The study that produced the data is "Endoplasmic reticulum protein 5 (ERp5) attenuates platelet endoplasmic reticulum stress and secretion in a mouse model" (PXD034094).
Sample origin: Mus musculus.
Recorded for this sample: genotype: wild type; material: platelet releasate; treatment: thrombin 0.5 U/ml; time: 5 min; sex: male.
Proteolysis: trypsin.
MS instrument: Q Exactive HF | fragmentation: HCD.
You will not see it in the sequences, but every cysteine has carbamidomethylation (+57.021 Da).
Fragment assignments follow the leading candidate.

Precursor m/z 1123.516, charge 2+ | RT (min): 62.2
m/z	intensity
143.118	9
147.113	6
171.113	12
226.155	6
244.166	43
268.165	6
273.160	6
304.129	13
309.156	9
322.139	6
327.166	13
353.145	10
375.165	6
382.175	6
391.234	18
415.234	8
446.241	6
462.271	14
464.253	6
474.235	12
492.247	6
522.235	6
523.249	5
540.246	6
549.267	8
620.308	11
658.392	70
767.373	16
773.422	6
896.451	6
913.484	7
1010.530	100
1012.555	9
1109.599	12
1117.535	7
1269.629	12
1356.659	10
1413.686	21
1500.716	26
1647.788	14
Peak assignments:
  147.11 y1
  244.17 y2
  391.23 y3
  462.27 y4
  658.39 y6
  773.42 y7
  1117.54 y10
  171.11 b2
  492.25 b5
  226.16 y2-H2O
  327.17 b4-H2O
  474.24 b5-H2O
  143.12 a2
  464.25 a5
  268.17 internal PVA
  304.13 internal SSF-H2O
  322.14 internal SSF
  382.18 internal SFF
  415.23 internal PVAF
ID: AVSSFFSGSCVP[Oxidation]CADPVAFPK (weak, 40%) or another sequence or form (weak, 60%)